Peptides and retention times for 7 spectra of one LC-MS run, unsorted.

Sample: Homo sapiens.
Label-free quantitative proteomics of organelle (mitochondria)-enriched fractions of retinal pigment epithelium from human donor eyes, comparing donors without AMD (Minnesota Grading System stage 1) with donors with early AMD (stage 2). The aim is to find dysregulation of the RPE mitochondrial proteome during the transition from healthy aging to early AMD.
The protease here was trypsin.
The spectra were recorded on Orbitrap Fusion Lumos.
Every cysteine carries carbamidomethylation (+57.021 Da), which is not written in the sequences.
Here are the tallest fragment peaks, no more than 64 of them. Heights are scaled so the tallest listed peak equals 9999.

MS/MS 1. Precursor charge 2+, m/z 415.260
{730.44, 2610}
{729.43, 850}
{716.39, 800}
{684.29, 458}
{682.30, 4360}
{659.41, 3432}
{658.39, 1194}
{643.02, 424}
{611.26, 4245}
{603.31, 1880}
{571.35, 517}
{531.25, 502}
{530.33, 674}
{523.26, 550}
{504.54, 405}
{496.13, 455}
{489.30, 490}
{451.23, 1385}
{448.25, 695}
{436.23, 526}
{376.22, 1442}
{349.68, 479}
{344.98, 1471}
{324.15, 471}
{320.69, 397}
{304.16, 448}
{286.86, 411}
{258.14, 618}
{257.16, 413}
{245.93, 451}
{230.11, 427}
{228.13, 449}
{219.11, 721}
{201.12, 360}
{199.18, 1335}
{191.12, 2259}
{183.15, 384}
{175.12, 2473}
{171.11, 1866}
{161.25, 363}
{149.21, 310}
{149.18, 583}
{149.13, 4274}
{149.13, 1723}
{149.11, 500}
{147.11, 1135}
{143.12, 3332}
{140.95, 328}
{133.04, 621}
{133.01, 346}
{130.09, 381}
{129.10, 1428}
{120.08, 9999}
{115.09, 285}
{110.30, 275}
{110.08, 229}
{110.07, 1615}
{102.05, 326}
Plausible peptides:
1. VAGLLTQK | 0.99
Annotated peaks:
{730.44, 2610} "y(7)"
{729.43, 850} "?"
{716.39, 800} "?"
{684.29, 458} "?"
{682.30, 4360} "?"
{659.41, 3432} "y(6)"
{658.39, 1194} "?"
{643.02, 424} "?"
{611.26, 4245} "?"
{603.31, 1880} "?"
{571.35, 517} "?"
{531.25, 502} "?"
{530.33, 674} "?"
{523.26, 550} "?"
{504.54, 405} "?"
{496.13, 455} "?"
{489.30, 490} "y(4)"
{451.23, 1385} "?"
{448.25, 695} "?"
{436.23, 526} "?"
{376.22, 1442} "y(3)"
{349.68, 479} "?"
{344.98, 1471} "?"
{324.15, 471} "?"
{320.69, 397} "?"
{304.16, 448} "?"
{286.86, 411} "?"
{258.14, 618} "y(2)-NH3"
{257.16, 413} "y(2)-H2O"
{245.93, 451} "?"
{230.11, 427} "?"
{228.13, 449} "b(3)"
{219.11, 721} "?"
{201.12, 360} "?"
{199.18, 1335} "?"
{191.12, 2259} "?"
{183.15, 384} "?"
{175.12, 2473} "?"
{171.11, 1866} "b(2)"
{161.25, 363} "?"
{149.21, 310} "?"
{149.18, 583} "?"
{149.13, 4274} "?"
{149.13, 1723} "?"
{149.11, 500} "?"
{147.11, 1135} "y(1)"
{143.12, 3332} "a(2)"
{140.95, 328} "?"
{133.04, 621} "?"
{133.01, 346} "?"
{130.09, 381} "y(1)-NH3"
{129.10, 1428} "y(1)-H2O"
{120.08, 9999} "?"
{115.09, 285} "?"
{110.30, 275} "?"
{110.08, 229} "?"
{110.07, 1615} "?"
{102.05, 326} "?"
Eluted at 34.2 min

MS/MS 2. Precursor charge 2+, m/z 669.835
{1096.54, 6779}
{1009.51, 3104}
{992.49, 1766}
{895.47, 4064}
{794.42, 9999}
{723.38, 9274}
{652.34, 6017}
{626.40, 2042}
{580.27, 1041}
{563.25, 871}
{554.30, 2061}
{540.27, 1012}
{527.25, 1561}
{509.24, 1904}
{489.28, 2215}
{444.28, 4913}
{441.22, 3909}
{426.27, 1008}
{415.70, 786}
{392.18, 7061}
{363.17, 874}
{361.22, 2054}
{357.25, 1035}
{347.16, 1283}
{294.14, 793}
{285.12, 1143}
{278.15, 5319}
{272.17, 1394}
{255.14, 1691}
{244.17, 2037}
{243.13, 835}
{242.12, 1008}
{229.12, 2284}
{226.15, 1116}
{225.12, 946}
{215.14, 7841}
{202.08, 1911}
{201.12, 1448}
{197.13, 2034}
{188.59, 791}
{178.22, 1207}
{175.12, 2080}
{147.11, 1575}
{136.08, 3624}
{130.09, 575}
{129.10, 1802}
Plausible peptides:
1. ELSNTAAYQSVR | 0.99
Annotated peaks:
{1096.54, 6779} "y(10)"
{1009.51, 3104} "y(9)"
{992.49, 1766} "y(9)-NH3"
{895.47, 4064} "y(8)"
{794.42, 9999} "y(7)"
{723.38, 9274} "y(6)"
{652.34, 6017} "y(5)"
{626.40, 2042} "?"
{580.27, 1041} "?"
{563.25, 871} "?"
{554.30, 2061} "?"
{540.27, 1012} "y(10)-NH3(2+)"
{527.25, 1561} "b(5)-H2O"
{509.24, 1904} "?"
{489.28, 2215} "y(4)"
{444.28, 4913} "?"
{441.22, 3909} "?"
{426.27, 1008} "?"
{415.70, 786} "?"
{392.18, 7061} "?"
{363.17, 874} "internal AYQ"
{361.22, 2054} "y(3)"
{357.25, 1035} "?"
{347.16, 1283} "?"
{294.14, 793} "?"
{285.12, 1143} "?"
{278.15, 5319} "?"
{272.17, 1394} "?"
{255.14, 1691} "?"
{244.17, 2037} "?"
{243.13, 835} "b(2)"
{242.12, 1008} "?"
{229.12, 2284} "?"
{226.15, 1116} "?"
{225.12, 946} "b(2)-H2O"
{215.14, 7841} "a(2)"
{202.08, 1911} "internal SN"
{201.12, 1448} "internal LS"
{197.13, 2034} "?"
{188.59, 791} "?"
{178.22, 1207} "?"
{175.12, 2080} "y(1)"
{147.11, 1575} "?"
{136.08, 3624} "imm Y"
{130.09, 575} "?"
{129.10, 1802} "?"
Eluted at 31.7 min

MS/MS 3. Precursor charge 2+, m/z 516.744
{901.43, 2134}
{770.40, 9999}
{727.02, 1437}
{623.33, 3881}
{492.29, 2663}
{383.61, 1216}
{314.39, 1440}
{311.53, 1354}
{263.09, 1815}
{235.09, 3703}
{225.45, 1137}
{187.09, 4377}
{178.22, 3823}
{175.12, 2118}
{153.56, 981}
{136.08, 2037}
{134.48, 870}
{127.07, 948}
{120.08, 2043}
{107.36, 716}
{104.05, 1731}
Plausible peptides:
1. MMFMGFIR | 0.99
Annotated peaks:
{901.43, 2134} "y(7)"
{770.40, 9999} "y(6)"
{727.02, 1437} "?"
{623.33, 3881} "y(5)"
{492.29, 2663} "y(4)"
{383.61, 1216} "?"
{314.39, 1440} "?"
{311.53, 1354} "?"
{263.09, 1815} "b(2)"
{235.09, 3703} "a(2)"
{225.45, 1137} "?"
{187.09, 4377} "?"
{178.22, 3823} "?"
{175.12, 2118} "y(1)"
{153.56, 981} "?"
{136.08, 2037} "?"
{134.48, 870} "?"
{127.07, 948} "?"
{120.08, 2043} "imm F"
{107.36, 716} "?"
{104.05, 1731} "imm M"
Eluted at 117.6 min

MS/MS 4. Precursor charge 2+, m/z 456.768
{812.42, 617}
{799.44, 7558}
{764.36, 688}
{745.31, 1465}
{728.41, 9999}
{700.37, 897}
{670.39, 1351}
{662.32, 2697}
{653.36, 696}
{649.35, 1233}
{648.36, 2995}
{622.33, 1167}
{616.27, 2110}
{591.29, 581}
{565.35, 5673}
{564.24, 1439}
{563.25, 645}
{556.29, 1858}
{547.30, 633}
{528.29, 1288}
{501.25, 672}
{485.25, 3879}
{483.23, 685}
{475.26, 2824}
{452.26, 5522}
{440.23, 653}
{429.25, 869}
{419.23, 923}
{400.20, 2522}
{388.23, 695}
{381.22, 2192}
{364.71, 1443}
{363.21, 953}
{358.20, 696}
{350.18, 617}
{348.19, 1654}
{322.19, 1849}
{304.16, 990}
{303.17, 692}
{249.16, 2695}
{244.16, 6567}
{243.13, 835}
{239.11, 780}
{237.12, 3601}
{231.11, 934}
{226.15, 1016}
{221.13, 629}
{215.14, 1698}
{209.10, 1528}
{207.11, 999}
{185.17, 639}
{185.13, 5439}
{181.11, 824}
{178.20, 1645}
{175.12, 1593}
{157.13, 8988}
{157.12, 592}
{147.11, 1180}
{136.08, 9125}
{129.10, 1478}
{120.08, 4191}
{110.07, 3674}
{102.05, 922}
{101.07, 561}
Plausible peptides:
1. LAYIAHPK | 0.99
Annotated peaks:
{812.42, 617} "?"
{799.44, 7558} "y(7)"
{764.36, 688} "?"
{745.31, 1465} "?"
{728.41, 9999} "y(6)"
{700.37, 897} "?"
{670.39, 1351} "?"
{662.32, 2697} "?"
{653.36, 696} "?"
{649.35, 1233} "?"
{648.36, 2995} "?"
{622.33, 1167} "?"
{616.27, 2110} "?"
{591.29, 581} "?"
{565.35, 5673} "y(5)"
{564.24, 1439} "?"
{563.25, 645} "?"
{556.29, 1858} "?"
{547.30, 633} "?"
{528.29, 1288} "?"
{501.25, 672} "?"
{485.25, 3879} "internal YIAH"
{483.23, 685} "?"
{475.26, 2824} "?"
{452.26, 5522} "y(4)"
{440.23, 653} "?"
{429.25, 869} "?"
{419.23, 923} "internal AYIA"
{400.20, 2522} "?"
{388.23, 695} "?"
{381.22, 2192} "y(3)"
{364.71, 1443} "y(6)(2+)"
{363.21, 953} "y(3)-H2O"
{358.20, 696} "?"
{350.18, 617} "?"
{348.19, 1654} "b(3)"
{322.19, 1849} "internal IAH"
{304.16, 990} "?"
{303.17, 692} "?"
{249.16, 2695} "?"
{244.16, 6567} "y(2)"
{243.13, 835} "?"
{239.11, 780} "?"
{237.12, 3601} "?"
{231.11, 934} "?"
{226.15, 1016} "y(2)-H2O"
{221.13, 629} "?"
{215.14, 1698} "?"
{209.10, 1528} "internal AH"
{207.11, 999} "?"
{185.17, 639} "?"
{185.13, 5439} "b(2)"
{181.11, 824} "internal AH-CO"
{178.20, 1645} "?"
{175.12, 1593} "?"
{157.13, 8988} "a(2)"
{157.12, 592} "?"
{147.11, 1180} "y(1)"
{136.08, 9125} "imm Y"
{129.10, 1478} "y(1)-H2O"
{120.08, 4191} "?"
{110.07, 3674} "imm H"
{102.05, 922} "?"
{101.07, 561} "?"
Eluted at 26.0 min

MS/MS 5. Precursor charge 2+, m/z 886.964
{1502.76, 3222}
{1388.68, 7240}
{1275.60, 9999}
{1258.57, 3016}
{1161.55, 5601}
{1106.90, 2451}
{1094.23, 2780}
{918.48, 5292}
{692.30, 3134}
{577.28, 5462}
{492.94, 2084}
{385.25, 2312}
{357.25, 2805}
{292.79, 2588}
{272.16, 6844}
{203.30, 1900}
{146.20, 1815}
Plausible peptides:
1. TGIILNNELLDLCER | 0.99
Annotated peaks:
{1502.76, 3222} "?"
{1388.68, 7240} "y(11)"
{1275.60, 9999} "y(10)"
{1258.57, 3016} "y(10)-NH3"
{1161.55, 5601} "y(9)"
{1106.90, 2451} "?"
{1094.23, 2780} "?"
{918.48, 5292} "y(7)"
{692.30, 3134} "y(5)"
{577.28, 5462} "y(4)"
{492.94, 2084} "?"
{385.25, 2312} "b(4)"
{357.25, 2805} "a(4)"
{292.79, 2588} "?"
{272.16, 6844} "b(3)"
{203.30, 1900} "?"
{146.20, 1815} "?"
Eluted at 121.2 min

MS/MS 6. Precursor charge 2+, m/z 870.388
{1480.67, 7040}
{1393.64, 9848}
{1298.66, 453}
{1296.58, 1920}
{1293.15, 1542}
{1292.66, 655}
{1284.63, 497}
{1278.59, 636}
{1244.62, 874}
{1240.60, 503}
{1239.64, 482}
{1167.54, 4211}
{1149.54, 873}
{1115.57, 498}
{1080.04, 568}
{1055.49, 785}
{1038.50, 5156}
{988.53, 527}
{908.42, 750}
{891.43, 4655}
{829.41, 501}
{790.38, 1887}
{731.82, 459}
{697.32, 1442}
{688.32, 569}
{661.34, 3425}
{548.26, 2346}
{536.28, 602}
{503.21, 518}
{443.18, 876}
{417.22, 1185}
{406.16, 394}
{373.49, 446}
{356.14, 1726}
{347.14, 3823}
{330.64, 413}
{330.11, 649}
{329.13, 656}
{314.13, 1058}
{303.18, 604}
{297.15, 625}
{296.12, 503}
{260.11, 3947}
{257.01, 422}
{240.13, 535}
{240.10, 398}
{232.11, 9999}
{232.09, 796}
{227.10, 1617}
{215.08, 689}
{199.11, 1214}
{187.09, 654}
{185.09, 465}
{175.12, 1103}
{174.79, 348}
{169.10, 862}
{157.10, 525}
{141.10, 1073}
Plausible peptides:
1. CVSPEEFTEIMNQR | 0.99
Annotated peaks:
{1480.67, 7040} "y(12)"
{1393.64, 9848} "y(11)"
{1298.66, 453} "?"
{1296.58, 1920} "y(10)"
{1293.15, 1542} "?"
{1292.66, 655} "?"
{1284.63, 497} "?"
{1278.59, 636} "?"
{1244.62, 874} "?"
{1240.60, 503} "?"
{1239.64, 482} "?"
{1167.54, 4211} "y(9)"
{1149.54, 873} "y(9)-H2O"
{1115.57, 498} "?"
{1080.04, 568} "?"
{1055.49, 785} "?"
{1038.50, 5156} "y(8)"
{988.53, 527} "?"
{908.42, 750} "?"
{891.43, 4655} "y(7)"
{829.41, 501} "?"
{790.38, 1887} "y(6)"
{731.82, 459} "?"
{697.32, 1442} "y(11)(2+)"
{688.32, 569} "y(11)-H2O(2+)"
{661.34, 3425} "y(5)"
{548.26, 2346} "y(4)"
{536.28, 602} "?"
{503.21, 518} "internal PEEF"
{443.18, 876} "internal SPEE"
{417.22, 1185} "y(3)"
{406.16, 394} "internal EEF"
{373.49, 446} "?"
{356.14, 1726} "internal PEE"
{347.14, 3823} "b(3)"
{330.64, 413} "?"
{330.11, 649} "?"
{329.13, 656} "b(3)-H2O"
{314.13, 1058} "internal SPE"
{303.18, 604} "y(2)"
{297.15, 625} "?"
{296.12, 503} "internal SPE-H2O"
{260.11, 3947} "b(2)"
{257.01, 422} "?"
{240.13, 535} "?"
{240.10, 398} "?"
{232.11, 9999} "a(2)"
{232.09, 796} "?"
{227.10, 1617} "internal PE"
{215.08, 689} "?"
{199.11, 1214} "internal PE-CO"
{187.09, 654} "?"
{185.09, 465} "internal SP"
{175.12, 1103} "y(1)"
{174.79, 348} "?"
{169.10, 862} "?"
{157.10, 525} "internal SP-CO"
{141.10, 1073} "?"
Eluted at 95.0 min

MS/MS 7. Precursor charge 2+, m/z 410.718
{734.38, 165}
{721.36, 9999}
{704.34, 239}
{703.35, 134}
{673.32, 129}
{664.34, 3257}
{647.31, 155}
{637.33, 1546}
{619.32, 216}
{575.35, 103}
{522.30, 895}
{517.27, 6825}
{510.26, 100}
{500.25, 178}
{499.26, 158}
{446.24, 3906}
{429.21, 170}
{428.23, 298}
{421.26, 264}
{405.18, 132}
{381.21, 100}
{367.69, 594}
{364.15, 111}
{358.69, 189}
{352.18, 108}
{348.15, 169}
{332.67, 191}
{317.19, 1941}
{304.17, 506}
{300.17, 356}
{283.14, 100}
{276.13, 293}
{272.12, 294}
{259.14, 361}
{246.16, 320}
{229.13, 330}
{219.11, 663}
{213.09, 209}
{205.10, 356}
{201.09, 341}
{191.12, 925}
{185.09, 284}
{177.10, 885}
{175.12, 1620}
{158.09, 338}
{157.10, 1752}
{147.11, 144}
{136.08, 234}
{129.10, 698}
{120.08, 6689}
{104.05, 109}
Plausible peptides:
1. VGFAEAAR | 0.99
Annotated peaks:
{734.38, 165} "?"
{721.36, 9999} "y(7)"
{704.34, 239} "y(7)-NH3"
{703.35, 134} "y(7)-H2O"
{673.32, 129} "?"
{664.34, 3257} "y(6)"
{647.31, 155} "y(6)-NH3"
{637.33, 1546} "?"
{619.32, 216} "?"
{575.35, 103} "?"
{522.30, 895} "?"
{517.27, 6825} "y(5)"
{510.26, 100} "?"
{500.25, 178} "y(5)-NH3"
{499.26, 158} "y(5)-H2O"
{446.24, 3906} "y(4)"
{429.21, 170} "y(4)-NH3"
{428.23, 298} "y(4)-H2O"
{421.26, 264} "?"
{405.18, 132} "internal GFAE"
{381.21, 100} "?"
{367.69, 594} "?"
{364.15, 111} "?"
{358.69, 189} "?"
{352.18, 108} "y(7)-H2O(2+)"
{348.15, 169} "internal FAE"
{332.67, 191} "y(6)(2+)"
{317.19, 1941} "y(3)"
{304.17, 506} "b(3)"
{300.17, 356} "y(3)-NH3"
{283.14, 100} "?"
{276.13, 293} "internal GFA"
{272.12, 294} "internal AEA"
{259.14, 361} "y(5)(2+)"
{246.16, 320} "y(2)"
{229.13, 330} "y(2)-NH3"
{219.11, 663} "internal FA"
{213.09, 209} "?"
{205.10, 356} "internal GF"
{201.09, 341} "internal AE"
{191.12, 925} "internal FA-CO"
{185.09, 284} "?"
{177.10, 885} "internal GF-CO"
{175.12, 1620} "y(1)"
{158.09, 338} "y(1)-NH3"
{157.10, 1752} "b(2)"
{147.11, 144} "?"
{136.08, 234} "?"
{129.10, 698} "a(2)"
{120.08, 6689} "imm F"
{104.05, 109} "?"
Looks chimeric with: SPDTFVR (2+, m/z 411.21): b(2) 185.09, y(3) 421.26, y(4) 522.30, y(5) 637.33, y(6) 734.38
Eluted at 29.1 min